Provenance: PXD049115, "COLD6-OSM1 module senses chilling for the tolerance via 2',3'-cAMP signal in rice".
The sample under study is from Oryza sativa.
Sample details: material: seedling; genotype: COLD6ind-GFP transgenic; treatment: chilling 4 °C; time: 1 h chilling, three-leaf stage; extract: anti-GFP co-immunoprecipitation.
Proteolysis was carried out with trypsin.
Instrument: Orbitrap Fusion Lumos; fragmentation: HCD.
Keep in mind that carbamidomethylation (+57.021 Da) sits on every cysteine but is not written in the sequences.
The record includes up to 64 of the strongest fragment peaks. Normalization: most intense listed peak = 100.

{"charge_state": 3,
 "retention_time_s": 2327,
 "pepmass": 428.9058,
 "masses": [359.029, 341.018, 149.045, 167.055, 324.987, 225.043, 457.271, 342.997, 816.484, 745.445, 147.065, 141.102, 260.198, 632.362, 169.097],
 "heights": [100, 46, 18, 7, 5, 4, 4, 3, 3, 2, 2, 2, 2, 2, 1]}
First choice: EEIPALDKELK, probability 90%
Mods: none | Formula: C57H97N13O20 | Calculated mass: 1283.6973 Da | Bond coverage: 5 of 10 | Specificity: one end was not made by the enzyme
Assignments: 260.198 y2, 457.271 y8++, 632.362 y5, 745.445 y6, 816.484 y7